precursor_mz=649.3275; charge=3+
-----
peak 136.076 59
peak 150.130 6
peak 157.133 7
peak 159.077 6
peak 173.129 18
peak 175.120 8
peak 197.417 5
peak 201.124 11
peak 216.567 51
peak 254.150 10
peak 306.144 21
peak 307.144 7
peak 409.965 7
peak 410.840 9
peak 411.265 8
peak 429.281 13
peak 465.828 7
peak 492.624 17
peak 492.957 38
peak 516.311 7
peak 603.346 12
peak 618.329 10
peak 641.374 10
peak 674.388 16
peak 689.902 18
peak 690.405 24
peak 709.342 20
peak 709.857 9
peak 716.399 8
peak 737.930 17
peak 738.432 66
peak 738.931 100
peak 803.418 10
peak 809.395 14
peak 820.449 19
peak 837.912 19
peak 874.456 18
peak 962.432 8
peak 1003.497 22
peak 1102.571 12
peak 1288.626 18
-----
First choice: ASLGSLEGEVEAEASSPKGK
Posterior probability: 0.99
PTMs: none
Elemental formula: C81H136N22O33
Monoisotopic mass: 1944.9640 Da
Precursor error: -1.7 ppm
Matched intensity: 26%
Bonds covered: 13 of 19
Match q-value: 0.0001
Protein: AHNAK nucleoprotein (Ahnak, E9Q616)
Protein's organism: Mus musculus
Measured neutral mass: 1944.961 Da
Stretches of unproven order: A1-S2, S5-L6, G8-E9, P17-K20
Fragment matches:
| m/z | ion |
|---|---|
| 159.077 | b2 |
| 254.150 | b3-H2O |
| 429.281 | y4 |
| 516.311 | y5 |
| 603.346 | y6 |
| 674.388 | y7 |
| 709.342 | y14++ |
| 803.418 | y8 |
| 809.395 | y16++ |
| 837.912 | y17++ |
| 874.456 | y9 |
| 1003.497 | y10 |
| 1102.571 | y11 |
| 1288.626 | y13 |

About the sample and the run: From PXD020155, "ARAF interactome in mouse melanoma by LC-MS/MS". Organism of origin: Mus musculus. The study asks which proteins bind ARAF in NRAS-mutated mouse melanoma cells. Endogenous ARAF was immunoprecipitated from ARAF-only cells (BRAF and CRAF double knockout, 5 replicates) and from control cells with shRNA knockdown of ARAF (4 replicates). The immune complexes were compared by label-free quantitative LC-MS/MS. Sample details: strain: NRAS-mutated mouse melanoma cells; material: cultured melanoma cells; medium: HAM F-12 with 10% fetal bovine serum; extract: anti-ARAF immunoprecipitation, on-bead tryptic digest. The digestion used trypsin. Instrument: Q Exactive HF-X, HCD.